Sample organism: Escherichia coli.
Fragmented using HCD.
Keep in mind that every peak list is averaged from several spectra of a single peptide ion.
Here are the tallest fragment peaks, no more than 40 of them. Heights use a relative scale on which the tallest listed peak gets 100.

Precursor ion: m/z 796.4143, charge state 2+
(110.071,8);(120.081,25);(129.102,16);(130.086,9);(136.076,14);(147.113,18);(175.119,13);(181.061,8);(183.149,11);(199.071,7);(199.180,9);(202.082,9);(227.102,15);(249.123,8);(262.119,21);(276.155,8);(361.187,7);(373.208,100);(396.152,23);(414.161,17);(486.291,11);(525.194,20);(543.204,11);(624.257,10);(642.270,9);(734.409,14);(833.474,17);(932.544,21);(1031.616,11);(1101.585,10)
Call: ESGGTEVVVTFIPEK
Est. probability: 99%
Next best: nothing close
Formula: C71H114N16O25
Share of listed intensity explained: 68%
Source protein: Nitrate/nitrite sensor protein NarX (narX, P0AFA2)
Location: 573-587
Stretches of unproven order: E1-E6, T10-F11
Annotation: y1 +K at 147.11; y2 +E at 276.16; y3 +P at 373.21; y4 +I at 486.29; y6 +TF at 734.41; y7 +V at 833.47; y8 +V at 932.54; y9 +V at 1031.62; y1-H2O at 129.10; y1-NH3 at 130.09; b2-H2O at 199.07; b5-H2O at 414.16; b6-H2O at 543.20; b7-H2O at 642.27; internal-SGG at 202.08; internal-PE at 227.10; internal-TF at 249.12; imm F at 120.08